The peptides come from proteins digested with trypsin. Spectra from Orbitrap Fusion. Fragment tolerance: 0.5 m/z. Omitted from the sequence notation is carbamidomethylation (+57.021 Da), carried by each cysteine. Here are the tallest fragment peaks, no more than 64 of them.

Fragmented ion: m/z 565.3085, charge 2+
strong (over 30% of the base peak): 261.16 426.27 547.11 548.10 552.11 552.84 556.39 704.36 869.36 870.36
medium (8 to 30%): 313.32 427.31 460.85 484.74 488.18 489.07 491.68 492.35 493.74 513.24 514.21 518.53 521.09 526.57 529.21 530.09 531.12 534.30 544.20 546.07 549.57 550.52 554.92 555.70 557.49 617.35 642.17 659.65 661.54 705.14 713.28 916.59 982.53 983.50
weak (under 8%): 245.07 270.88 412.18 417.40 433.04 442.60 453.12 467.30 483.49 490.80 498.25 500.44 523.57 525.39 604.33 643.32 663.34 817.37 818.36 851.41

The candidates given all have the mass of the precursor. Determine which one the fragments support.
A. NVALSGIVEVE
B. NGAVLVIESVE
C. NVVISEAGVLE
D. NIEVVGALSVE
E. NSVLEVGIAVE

(C)
Number of matched b and y ions: 2 for A, 1 for B, 14 for C, 3 for D and 3 for E.

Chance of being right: 0.99
Peak annotations: {"261.16": "y2", "313.32": "b3", "417.40": "y4", "426.27": "b4", "427.31": "b4 iso1", "488.18": "y5", "489.07": "y5 iso1", "513.24": "b5", "556.39": "precursor-18^2", "617.35": "y6", "704.36": "y7", "713.28": "b7", "817.37": "y8", "851.41": "b9-18", "869.36": "b9", "870.36": "b9 iso1", "916.59": "y9", "982.53": "b10", "983.50": "b10 iso1"}